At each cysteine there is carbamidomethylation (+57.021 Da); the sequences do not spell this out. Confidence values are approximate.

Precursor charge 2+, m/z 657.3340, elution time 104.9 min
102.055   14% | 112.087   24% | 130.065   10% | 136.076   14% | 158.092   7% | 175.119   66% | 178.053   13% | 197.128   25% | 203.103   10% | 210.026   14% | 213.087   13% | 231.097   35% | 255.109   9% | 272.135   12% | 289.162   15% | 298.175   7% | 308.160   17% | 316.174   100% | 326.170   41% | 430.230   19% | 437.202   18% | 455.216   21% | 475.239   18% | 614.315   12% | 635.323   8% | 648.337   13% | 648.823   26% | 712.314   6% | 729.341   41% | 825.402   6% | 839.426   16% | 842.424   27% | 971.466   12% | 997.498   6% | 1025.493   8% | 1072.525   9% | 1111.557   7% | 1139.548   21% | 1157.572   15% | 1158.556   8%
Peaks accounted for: 175.119 (y1), 326.170 (b3), 729.341 (y5-NH3), 231.097 (int. TE), 842.424 (y6-NH3), 648.823 (precursor-NH3++), 197.128 (a2), 112.087 (R-NH3 immonium), 455.216 (b4), 1139.548 (b9), 430.230 (y6++), 475.239 (y3), 437.202 (b4-H2O), 308.160 (b3-H2O), 839.426 (b7), 289.162 (y2), 102.055 (E immonium), 213.087 (int. TE-H2O), 614.315 (y4-NH3), 971.466 (y7-NH3), 272.135 (y2-NH3), 203.103 (int. TE-CO), 1072.525 (y8-NH3), 298.175 (a3), 158.092 (y1-NH3), 1111.557 (a9)
Possible identities:
1. [-17.0265]-QITEIDRWNR: 0.99
Mods: cyclisation to pyroglutamate on the N-terminus
Molecular formula: C57H88N18O18
Intensity explained: 70%
Bond coverage: 5 of 9
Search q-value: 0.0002
Measured neutral mass: 1312.653 Da

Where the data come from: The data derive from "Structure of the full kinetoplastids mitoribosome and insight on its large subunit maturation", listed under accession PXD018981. Organisms in this study: Leishmania tarentolae and Trypanosoma cruzi cruzi. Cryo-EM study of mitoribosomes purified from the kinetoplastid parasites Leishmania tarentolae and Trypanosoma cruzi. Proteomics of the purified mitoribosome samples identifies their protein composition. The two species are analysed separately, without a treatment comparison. Protein cleavage by trypsin. Instrument for these spectra: Q Exactive.